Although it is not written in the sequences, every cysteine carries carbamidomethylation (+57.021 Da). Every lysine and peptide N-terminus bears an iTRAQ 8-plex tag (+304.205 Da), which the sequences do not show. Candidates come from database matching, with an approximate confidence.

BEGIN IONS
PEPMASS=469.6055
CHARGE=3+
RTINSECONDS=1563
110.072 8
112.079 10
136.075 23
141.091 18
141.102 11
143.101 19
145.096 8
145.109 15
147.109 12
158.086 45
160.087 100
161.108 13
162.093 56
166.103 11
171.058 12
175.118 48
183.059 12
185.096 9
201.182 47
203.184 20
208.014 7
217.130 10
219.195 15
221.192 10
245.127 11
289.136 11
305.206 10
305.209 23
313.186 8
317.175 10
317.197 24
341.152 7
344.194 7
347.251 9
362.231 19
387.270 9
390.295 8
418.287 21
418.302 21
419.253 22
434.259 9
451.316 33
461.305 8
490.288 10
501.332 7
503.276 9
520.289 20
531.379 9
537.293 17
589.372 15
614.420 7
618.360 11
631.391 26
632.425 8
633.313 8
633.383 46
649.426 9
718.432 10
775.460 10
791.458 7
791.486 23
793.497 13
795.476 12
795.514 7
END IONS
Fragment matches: 175.12 -> y1 +R; 387.27 -> y3 +VL; 631.39 -> y5 +PF; 718.43 -> y6 +S; 362.23 -> b1 +G; 490.29 -> b2 +Q; 618.36 -> b3 +Q; 305.21 -> intact tag
First choice: GQQASPFVLR (high)
Modified residues: only the fixed ones
Molecular formula: C56[13C]7H103N18[15N]O17
Calculated monoisotopic mass: 1405.7985 Da
Precursor mass error: -2.7 ppm
Matched intensity: 14%
Cleavages seen: 7 of 9
From protein: Mediator of RNA polymerase II transcription subunit 18 (Med18, Q9CZ82)
Protein positions: 62-71
Observed mass: 1405.795 Da

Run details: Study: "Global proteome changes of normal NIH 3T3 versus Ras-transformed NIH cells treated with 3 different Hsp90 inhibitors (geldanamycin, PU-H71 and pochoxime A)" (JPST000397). Sample species: Mus musculus. Sample details: material: cultured fibroblast cells; time: 24 h treatment; medium: DMEM with 10% fetal bovine serum; mixed in run: normal NIH-3T3 and Ras-transformed NIH-3T3 cells treated with vehicle (DMSO), geldanamycin, PU-H71 or pochoxime A. Peptides were produced with trypsin as the protease. The spectra were recorded on TripleTOF 5600.